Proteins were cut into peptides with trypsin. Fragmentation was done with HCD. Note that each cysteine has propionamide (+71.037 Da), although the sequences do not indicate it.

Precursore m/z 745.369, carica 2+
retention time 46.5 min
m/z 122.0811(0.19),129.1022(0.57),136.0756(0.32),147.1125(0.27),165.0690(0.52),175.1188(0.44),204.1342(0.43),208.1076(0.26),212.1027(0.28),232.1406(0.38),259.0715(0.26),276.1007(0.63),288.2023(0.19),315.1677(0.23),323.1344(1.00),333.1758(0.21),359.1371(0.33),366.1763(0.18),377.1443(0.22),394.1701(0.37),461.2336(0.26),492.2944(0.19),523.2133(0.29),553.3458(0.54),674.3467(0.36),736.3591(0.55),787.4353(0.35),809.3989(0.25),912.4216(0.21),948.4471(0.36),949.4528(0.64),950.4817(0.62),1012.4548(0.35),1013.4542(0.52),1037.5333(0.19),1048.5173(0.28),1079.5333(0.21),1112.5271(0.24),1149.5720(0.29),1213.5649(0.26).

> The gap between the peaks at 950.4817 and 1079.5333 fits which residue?
Peak-to-peak difference 129.0516; matches glutamate (E), residue mass 129.0426.

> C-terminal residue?
Lysine, K.

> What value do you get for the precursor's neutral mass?
With 1.00728 as the proton mass, (m/z − 1.00728) × 2 = 1488.723 Da.

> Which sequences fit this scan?
QPNAEYLNVQEGK (0.99)

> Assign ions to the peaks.
ion	m/z
y1	147.1125
y2	204.1342
y3	333.1758
y4	461.2336
y6	674.3467
y7	787.4353
y8	950.4817
y9	1079.5333
y1-H2O	129.1022
y3-H2O	315.1677
b2-H2O	208.1076
b3-NH3	323.1344
b4-NH3	394.1701
b5-NH3	523.2133
b8-H2O	912.4216
prec-H2O^2+	736.3591
int(PN)	212.1027
imm(Y)	136.0756

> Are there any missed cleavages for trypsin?
Zero missed sites.